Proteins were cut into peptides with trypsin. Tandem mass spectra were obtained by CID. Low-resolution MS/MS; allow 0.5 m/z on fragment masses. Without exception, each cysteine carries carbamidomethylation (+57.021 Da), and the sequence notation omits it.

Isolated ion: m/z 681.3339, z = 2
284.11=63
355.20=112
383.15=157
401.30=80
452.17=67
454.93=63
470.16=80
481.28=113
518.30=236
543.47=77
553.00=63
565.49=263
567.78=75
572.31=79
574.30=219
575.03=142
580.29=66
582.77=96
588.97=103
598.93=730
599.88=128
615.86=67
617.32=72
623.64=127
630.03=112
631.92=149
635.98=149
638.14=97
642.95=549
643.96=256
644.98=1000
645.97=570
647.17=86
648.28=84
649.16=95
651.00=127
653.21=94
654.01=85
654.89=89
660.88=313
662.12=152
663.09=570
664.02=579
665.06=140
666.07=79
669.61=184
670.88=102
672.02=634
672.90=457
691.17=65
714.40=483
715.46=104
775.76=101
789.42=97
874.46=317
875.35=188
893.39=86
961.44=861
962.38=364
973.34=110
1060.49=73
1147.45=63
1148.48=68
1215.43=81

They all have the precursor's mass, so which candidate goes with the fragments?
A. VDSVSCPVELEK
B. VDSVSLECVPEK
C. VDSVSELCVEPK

The answer is A. Matched b and y ions by option: 14 for A, 9 for B and 10 for C.

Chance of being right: 99%
Labelled peaks:
ion	m/z
b3-H2O	284.11
b4-H2O	383.15
b4	401.30
b5-H2O	470.16
y8++	481.28
y4	518.30
y10++	574.30
y5	617.32
y11++	631.92
parent-H2O++	672.02
y6	714.40
y6 M+1	715.46
y7	874.46
y7 M+1	875.35
y8	961.44
y8 M+1	962.38
b9	973.34
y9	1060.49
y10	1147.45
b11	1215.43